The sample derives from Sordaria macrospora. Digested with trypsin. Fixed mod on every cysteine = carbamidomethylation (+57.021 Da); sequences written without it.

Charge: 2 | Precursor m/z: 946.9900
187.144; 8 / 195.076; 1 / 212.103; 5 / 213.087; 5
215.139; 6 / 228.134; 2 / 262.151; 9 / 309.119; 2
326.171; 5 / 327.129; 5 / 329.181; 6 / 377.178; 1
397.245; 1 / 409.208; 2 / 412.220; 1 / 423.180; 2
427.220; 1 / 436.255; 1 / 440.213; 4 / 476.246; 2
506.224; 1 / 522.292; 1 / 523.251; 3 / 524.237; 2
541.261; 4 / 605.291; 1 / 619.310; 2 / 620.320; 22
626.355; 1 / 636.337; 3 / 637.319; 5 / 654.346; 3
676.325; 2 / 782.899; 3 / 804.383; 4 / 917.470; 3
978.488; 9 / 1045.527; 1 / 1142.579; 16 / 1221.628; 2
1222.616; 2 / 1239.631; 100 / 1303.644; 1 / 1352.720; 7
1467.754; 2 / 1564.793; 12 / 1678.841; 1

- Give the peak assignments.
  262.151 (y2) | 377.178 (y3) | 476.246 (y4) | 605.291 (y5) | 676.325 (y6) | 804.383 (y7) | 917.470 (y8) | 1045.527 (y9) | 1142.579 (y10) | 1239.631 (y11) | 620.320 (y11++) | 1352.720 (y12) | 1467.754 (y13) | 1564.793 (y14) | 782.899 (y14++) | 1678.841 (y15) | 215.139 (b2) | 329.181 (b3) | 541.261 (b5) | 654.346 (b6) | 1221.628 (y11-H2O) | 1222.616 (y11-NH3) | 409.208 (b4-NH3) | 523.251 (b5-H2O) | 524.237 (b5-NH3) | 636.337 (b6-H2O) | 637.319 (b6-NH3) | 187.144 (a2) | 212.103 (internal NP) | 213.087 (internal PD) | 228.134 (internal IN) | 326.171 (internal PDL) | 327.129 (internal NPD) | 436.255 (internal LPPQ) | 440.213 (internal INPD)

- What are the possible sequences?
  TINPDLPPQIQAEVDSR
Probability correct: 0.99